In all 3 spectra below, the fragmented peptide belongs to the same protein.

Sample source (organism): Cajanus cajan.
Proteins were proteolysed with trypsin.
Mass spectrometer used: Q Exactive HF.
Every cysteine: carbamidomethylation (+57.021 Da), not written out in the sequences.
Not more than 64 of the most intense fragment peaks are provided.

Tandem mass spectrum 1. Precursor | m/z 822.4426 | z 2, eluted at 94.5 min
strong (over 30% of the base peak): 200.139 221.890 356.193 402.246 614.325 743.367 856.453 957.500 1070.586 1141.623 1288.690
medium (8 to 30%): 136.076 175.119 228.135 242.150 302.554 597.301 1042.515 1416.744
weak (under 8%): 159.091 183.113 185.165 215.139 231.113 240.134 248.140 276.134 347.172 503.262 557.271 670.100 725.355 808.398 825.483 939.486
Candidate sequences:
1) NLQFALTLEPDNLR: 99%
Fragment ions: y1 at 175.119 | a2 at 200.139 | int. LT at 215.139 | b2 at 228.135 | int. LQ at 242.150 | int. QF-CO at 248.140 | int. QF at 276.134 | int. QFA at 347.172 | b3 at 356.193 | y3 at 402.246 | b4 at 503.262 | b5-NH3 at 557.271 | y5-NH3 at 597.301 | y5 at 614.325 | y6-H2O at 725.355 | y6 at 743.367 | y7 at 856.453 | y8-H2O at 939.486 | y8 at 957.500 | y9 at 1070.586 | y10 at 1141.623 | y11 at 1288.690 | y12 at 1416.744

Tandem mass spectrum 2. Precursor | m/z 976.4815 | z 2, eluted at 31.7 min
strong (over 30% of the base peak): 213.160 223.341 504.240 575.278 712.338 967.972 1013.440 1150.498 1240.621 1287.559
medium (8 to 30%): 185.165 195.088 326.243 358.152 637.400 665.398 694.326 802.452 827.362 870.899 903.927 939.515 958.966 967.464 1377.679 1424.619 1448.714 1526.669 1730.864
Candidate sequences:
1) LVLTTHHHWDHAGGNEK: 99%
Fragment ions: a2 at 185.165 | b2 at 213.160 | b3 at 326.243 | y5 at 504.240 | y6 at 575.278 | a6 at 637.400 | b6 at 665.398 | y7-H2O at 694.326 | y7 at 712.338 | b7 at 802.452 | y8 at 827.362 | b8 at 939.515 | parent-H2O 2+ at 967.464 | parent-NH3 2+ at 967.972 | y9 at 1013.440 | y10 at 1150.498 | b10 at 1240.621 | y11 at 1287.559 | b11 at 1377.679 | y12 at 1424.619 | b12 at 1448.714

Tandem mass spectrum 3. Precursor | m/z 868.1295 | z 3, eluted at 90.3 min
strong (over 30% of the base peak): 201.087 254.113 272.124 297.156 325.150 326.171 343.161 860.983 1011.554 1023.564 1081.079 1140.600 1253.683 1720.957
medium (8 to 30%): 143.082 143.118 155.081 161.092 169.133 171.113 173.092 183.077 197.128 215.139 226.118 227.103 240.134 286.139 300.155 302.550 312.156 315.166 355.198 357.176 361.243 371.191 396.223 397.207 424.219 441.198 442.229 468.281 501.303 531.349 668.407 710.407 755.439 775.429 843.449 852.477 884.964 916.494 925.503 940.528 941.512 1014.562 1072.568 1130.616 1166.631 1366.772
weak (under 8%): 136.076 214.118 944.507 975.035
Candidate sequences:
1) EAAAVDPVEPEKLLEAANSHGLTLK: 99%
Fragment ions: int. AA at 143.082 | int. AV-CO at 143.118 | int. PV-CO at 169.133 | int. AV at 171.113 | a2 at 173.092 | b2-H2O at 183.077 | int. PV at 197.128 | b2 at 201.087 | int. AAA at 214.118 | int. LT at 215.139 | int. EP at 227.103 | b3-H2O at 254.113 | b3 at 272.124 | int. AVD at 286.139 | int. VDP at 312.156 | a4 at 315.166 | b4-H2O at 325.150 | int. PVE at 326.171 | b4 at 343.161 | int. PEK at 355.198 | int. AAVD at 357.176 | y3 at 361.243 | b5-H2O at 424.219 | int. DPVE at 441.198 | b5 at 442.229 | int. PEKL at 468.281 | y5 at 531.349 | y6 at 668.407 | int. PEKLLE at 710.407 | y7 at 755.439 | y16-NH3 2+ at 852.477 | y16 2+ at 860.983 | y17-H2O 2+ at 916.494 | y17 2+ at 925.503 | y9 at 940.528 | y18 2+ at 975.035 | y10 at 1011.554 | y19-H2O 2+ at 1014.562 | y19 2+ at 1023.564 | y20-NH3 2+ at 1072.568 | y20 2+ at 1081.079 | y21 2+ at 1130.616 | y11 at 1140.600 | y12 at 1253.683 | y13 at 1366.772 | y16 at 1720.957

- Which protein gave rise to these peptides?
  hydroxyacylglutathione hydrolase (KK1_005352, A0A151U099).

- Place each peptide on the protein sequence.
  EAAAVDPVEPEKLLEAANSHGLTLK (24-48), LVLTTHHHWDHAGGNEK (49-65), NLQFALTLEPDNLR (142-155).

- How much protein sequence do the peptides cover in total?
  Coverage 25% (56/220 residues).